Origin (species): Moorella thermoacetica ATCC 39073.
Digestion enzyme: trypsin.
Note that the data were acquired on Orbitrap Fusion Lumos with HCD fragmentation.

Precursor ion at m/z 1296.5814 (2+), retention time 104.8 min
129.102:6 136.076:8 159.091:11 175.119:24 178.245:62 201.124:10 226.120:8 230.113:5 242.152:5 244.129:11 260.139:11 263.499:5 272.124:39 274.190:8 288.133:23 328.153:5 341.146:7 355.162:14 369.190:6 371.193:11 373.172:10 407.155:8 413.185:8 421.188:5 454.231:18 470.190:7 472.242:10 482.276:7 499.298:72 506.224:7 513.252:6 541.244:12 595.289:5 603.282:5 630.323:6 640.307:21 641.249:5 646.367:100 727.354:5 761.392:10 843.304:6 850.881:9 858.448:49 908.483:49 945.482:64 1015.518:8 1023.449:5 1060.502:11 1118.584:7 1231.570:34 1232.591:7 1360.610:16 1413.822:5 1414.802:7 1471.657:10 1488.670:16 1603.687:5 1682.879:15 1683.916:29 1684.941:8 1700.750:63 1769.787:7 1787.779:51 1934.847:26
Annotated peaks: 159.091: imm. W; 175.119: y1; 201.124: int VT; 226.120: int PQ; 244.129: a3; 260.139: int TW-CO; 272.124: b3; 274.190: y2; 288.133: int TW; 341.146: int PDQ; 371.193: b4; 421.188: int WFS; 454.231: b5-H2O; 470.190: int PDQE; 472.242: b5; 482.276: y4-NH3; 499.298: y4; 640.307: b6-H2O; 641.249: int PDQEGN; 646.367: y5; 761.392: y6; 850.881: y15 2+; 858.448: y7; 945.482: y8; 1060.502: y9; 1231.570: y11; 1360.610: y12; 1471.657: y13-NH3; 1488.670: y13; 1603.687: y14; 1700.750: y15; 1769.787: y16-H2O; 1787.779: y16; 1934.847: y17
Top candidate: DGVVTWFSPDQEGNDSPDFPQVR
Match confidence: 0.99
Calculated monoisotopic mass: 2591.1565 Da | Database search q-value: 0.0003 | Neutral mass: 2591.148 Da | Order not fixed by the main ion series: D1-V3, G13-N14, P20-Q21